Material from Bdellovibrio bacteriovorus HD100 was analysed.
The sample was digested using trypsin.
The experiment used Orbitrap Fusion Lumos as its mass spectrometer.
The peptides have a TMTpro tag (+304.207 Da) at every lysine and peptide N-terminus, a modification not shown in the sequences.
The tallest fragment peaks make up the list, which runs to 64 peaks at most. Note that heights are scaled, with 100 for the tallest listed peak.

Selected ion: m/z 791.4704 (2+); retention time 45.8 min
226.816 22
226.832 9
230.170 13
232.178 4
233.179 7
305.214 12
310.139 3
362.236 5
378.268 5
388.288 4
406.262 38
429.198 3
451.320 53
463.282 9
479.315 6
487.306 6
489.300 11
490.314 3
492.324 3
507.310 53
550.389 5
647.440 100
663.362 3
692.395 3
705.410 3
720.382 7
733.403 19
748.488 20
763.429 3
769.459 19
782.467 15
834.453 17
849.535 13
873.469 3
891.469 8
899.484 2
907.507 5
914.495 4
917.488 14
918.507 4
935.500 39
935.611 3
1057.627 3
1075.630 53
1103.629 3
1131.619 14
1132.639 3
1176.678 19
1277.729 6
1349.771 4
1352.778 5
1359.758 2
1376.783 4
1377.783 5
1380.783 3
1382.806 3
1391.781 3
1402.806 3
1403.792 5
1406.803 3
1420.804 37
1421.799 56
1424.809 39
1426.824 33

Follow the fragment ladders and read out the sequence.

Precursor: m/z 791.4704; charge: 2+; neutral mass: 1580.926 Da.

Reading the y ions from the C-terminus, with water plus a proton (19.018) as the start:
y1 451.320: +432.302 = K(+304.21)
y2 550.389: +99.069 = V
y3 647.440: +97.051 = P
y4 748.488: +101.048 = T
y5 849.535: +101.047 = T
y7 1075.630: +226.095 = a mass that would fit E + P
y8 1176.678: +101.048 = T
Subtracting the last y ion from MH+: 405.26 = T with the terminal +304.21

Reading the b ions from the N-terminus, with a proton (1.007) as the start:
b1 406.262: +405.255 = T with the terminal +304.21
b2 507.310: +101.048 = T
b4 733.403: +226.093 = a mass that would fit E + P
b5 834.453: +101.050 = T
b6 935.500: +101.047 = T
b8 1131.619: +196.119 = a mass that would fit P + V
MH+ minus water minus the last b ion: 432.30 = K(+304.21)

What the steps support is TT[226.093 Da]TTPVK; they leave the rest open.

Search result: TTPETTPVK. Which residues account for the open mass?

226.093 Da is PE, whose residues add up to 226.095.
Calculated mass 1580.927 Da; observed 1580.926 Da.

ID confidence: confident
Explained peaks: tag ion 305.21, a1 378.27, b1 406.26, int TPET 429.20, y1 451.32, a2 479.32, b2-H2O 489.30, b2 507.31, y2 550.39, y3 647.44, a4 705.41, b4 733.40, y4 748.49, parent-H2O 2+ 782.47, b5 834.45, y5 849.54, a6 907.51, b6-H2O 917.49, b6 935.50, y7-H2O 1057.63, y7 1075.63, a8 1103.63, b8 1131.62, y8 1176.68